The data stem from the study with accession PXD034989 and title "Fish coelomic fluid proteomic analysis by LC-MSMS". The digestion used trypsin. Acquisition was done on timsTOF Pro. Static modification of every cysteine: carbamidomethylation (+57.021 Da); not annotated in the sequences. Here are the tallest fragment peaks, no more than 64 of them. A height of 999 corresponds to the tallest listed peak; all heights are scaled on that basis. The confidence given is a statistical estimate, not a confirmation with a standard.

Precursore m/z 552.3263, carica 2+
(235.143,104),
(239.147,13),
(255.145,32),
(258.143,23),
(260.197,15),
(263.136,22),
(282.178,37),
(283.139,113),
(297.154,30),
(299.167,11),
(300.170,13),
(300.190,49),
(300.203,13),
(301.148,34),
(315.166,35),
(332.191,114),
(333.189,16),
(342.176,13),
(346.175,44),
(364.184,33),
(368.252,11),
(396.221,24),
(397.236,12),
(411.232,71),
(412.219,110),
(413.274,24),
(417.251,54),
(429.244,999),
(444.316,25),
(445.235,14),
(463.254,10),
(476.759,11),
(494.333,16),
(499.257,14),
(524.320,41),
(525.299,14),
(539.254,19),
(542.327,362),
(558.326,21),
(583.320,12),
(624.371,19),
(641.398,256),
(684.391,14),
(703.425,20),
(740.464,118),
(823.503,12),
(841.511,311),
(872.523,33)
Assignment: YVTVVLPGQK
Match probability: 99%
Calculated mass: 1102.6386 Da | Bond coverage: 6 of 9 | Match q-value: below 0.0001 | Order not fixed by the main ion series: Y1-V2, G8-K10
Peak identities: {"a2": 235.143, "y2-NH3": 258.143, "b2": 263.136, "internal VTV-H2O": 282.178, "internal PGQ": 283.139, "internal VTV": 300.190, "y3-NH3": 315.166, "y3": 332.191, "b3-H2O": 346.175, "b3": 364.184, "internal LPGQ": 396.221, "y4-H2O": 411.232, "y4-NH3": 412.219, "internal TVVL": 413.274, "y4": 429.244, "b4": 463.254, "y5-NH3": 525.299, "y5": 542.327, "y6-NH3": 624.371, "y6": 641.398, "y7": 740.464, "y8-H2O": 823.503, "y8": 841.511}